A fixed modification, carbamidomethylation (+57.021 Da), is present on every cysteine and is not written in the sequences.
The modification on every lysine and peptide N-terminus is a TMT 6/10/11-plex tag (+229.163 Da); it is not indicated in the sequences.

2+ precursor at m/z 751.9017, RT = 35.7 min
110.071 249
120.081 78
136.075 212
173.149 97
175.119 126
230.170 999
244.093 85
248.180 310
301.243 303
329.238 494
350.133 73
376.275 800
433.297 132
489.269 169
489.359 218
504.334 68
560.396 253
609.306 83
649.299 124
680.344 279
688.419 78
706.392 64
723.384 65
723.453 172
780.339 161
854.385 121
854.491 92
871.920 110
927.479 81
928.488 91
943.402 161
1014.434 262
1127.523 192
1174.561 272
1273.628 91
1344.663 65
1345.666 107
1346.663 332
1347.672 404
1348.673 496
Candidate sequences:
#1 VCCMYAIK (0.85)
#2 VCCMYALK (0.15)
Formula: C60[13C]8H113N13[15N]2O16S3
Theoretical neutral mass: 1501.7861 Da
Share of listed intensity explained: 57%
Bond coverage: 7 of 7
Order not fixed by the main ion series: none
Fragment matches (first sequence): 230.170 [tag ion], 376.275 [y1], 329.238 [b1], 301.243 [a1], 1174.561 [y7], 1014.434 [b6], 560.396 [y3], 489.359 [y2], 136.075 [imm. Y], 1127.523 [b7], 723.453 [y4], 489.269 [b2], 943.402 [b5], 780.339 [b4], 649.299 [b3], 854.491 [y5]

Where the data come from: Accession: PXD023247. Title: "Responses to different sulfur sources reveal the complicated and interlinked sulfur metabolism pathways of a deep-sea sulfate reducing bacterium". Species sampled: Oceanidesulfovibrio marinus. Conditions of this sample: run type: fraction series; strain: CS1; material: cells. The protease here was trypsin. These are HCD spectra acquired on Q Exactive Plus.